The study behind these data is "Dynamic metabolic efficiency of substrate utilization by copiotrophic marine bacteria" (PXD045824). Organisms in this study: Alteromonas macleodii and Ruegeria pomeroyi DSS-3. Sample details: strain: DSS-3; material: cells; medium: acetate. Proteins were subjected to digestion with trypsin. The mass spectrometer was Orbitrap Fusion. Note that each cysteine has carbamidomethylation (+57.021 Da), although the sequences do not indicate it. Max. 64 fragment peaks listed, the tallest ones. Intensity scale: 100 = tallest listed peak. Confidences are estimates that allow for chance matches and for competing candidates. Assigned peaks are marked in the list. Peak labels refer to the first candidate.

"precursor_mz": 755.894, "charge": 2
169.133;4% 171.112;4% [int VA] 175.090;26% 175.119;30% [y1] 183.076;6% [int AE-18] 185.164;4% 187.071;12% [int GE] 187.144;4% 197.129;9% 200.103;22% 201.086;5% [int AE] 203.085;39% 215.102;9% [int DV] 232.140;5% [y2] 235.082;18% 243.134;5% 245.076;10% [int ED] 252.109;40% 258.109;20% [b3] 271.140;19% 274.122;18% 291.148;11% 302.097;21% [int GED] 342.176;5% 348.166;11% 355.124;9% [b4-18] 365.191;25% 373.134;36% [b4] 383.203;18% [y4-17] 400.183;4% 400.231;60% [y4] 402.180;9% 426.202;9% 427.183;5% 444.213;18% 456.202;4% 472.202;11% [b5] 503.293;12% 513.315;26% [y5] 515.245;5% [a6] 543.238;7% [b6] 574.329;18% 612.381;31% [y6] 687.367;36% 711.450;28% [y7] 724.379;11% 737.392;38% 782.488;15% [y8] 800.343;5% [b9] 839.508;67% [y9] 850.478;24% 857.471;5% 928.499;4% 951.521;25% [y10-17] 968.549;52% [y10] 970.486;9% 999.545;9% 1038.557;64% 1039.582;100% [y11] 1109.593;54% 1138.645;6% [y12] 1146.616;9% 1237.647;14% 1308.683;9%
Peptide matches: {"AGEDVAEGAVVLPAGR": "99%"}
Elemental formula: C64H107N19O23 | Share of listed intensity explained: 50% | Protein: Molybdopterin molybdenumtransferase (moeA, Q5LX88) | Position in protein: 155-170 | Neutral mass: 1509.773 Da | Residues whose order the peaks leave open: A1-E3, P13-A14